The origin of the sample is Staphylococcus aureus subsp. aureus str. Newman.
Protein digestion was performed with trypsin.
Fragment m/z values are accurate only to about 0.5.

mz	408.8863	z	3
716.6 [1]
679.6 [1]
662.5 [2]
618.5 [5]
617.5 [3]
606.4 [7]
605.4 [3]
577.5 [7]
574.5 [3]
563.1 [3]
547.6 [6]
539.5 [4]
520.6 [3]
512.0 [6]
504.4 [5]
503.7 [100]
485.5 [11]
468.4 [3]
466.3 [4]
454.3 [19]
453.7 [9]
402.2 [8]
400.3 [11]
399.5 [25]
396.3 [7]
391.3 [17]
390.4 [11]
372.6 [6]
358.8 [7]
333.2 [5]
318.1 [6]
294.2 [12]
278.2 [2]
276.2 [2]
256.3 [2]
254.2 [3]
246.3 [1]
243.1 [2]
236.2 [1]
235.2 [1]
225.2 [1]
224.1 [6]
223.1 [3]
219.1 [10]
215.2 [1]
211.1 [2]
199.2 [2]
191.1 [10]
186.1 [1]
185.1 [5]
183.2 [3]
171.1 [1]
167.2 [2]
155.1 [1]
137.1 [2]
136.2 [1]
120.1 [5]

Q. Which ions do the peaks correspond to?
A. imm. F 120.1; a2 191.1; b2 219.1; b3 318.1; b7-H2O++ 390.4; b7++ 399.5; y8++ 454.3; y9++ 503.7; y10++ 577.5

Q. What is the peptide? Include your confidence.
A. AFVIDK[+8.0142]DESGK[+8.0142] (probable)

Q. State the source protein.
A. Zinc-containing alcohol dehydrogenase superfamily protein (NWMN_2272, A0A0H3KA68), residues 7 to 17.

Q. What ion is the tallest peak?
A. That's y9++ at m/z 503.7, in other words the last 9 residues (VIDKDESGK), charge 2+.